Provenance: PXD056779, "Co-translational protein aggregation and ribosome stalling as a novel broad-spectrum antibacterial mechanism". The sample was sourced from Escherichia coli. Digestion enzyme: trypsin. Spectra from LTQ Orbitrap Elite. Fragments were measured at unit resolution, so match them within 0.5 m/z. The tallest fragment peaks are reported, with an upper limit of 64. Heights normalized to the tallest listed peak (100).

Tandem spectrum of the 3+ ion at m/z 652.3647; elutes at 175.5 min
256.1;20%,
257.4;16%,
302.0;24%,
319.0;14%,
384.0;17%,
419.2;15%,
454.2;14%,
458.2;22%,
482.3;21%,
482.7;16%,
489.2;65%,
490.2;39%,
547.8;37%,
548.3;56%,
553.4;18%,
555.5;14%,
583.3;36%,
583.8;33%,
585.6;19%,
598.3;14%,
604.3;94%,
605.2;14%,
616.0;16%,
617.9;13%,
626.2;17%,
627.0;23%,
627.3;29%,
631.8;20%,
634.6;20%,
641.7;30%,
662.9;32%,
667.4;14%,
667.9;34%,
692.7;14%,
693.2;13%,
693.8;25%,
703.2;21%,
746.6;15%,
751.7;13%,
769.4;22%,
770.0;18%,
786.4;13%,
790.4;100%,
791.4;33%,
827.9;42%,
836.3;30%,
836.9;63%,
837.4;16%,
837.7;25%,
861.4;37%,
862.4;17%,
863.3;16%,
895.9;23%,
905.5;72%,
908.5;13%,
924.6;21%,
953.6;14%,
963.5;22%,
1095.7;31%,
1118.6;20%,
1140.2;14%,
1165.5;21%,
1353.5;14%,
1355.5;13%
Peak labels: [(489.2, "y(4)"), (604.3, "y(5) +D"), (703.2, "y(6) +V"), (790.4, "y(7) +S"), (861.4, "y(8) +A"), (1118.6, "y(11) +SGI"), (751.7, "y(15)++"), (836.9, "y(17)++ +VA"), (553.4, "b(5)"), (924.6, "b(9)"), (547.8, "b(11)++ +GI"), (583.3, "b(12)++ +A"), (627.3, "b(13)++ +S"), (905.5, "b(18)++"), (963.5, "b(10)-H2O"), (482.3, "b(10)-H2O++"), (617.9, "b(13)-H2O++"), (667.4, "b(14)-H2O++"), (256.1, "a(2)"), (605.2, "y(5) iso1"), (862.4, "y(8) iso1")]
Best candidate: [Carbamidomethyl]-ILVAVGNISGIASVDDQVK
Match confidence: 60%
Alternative assignments: something else 40%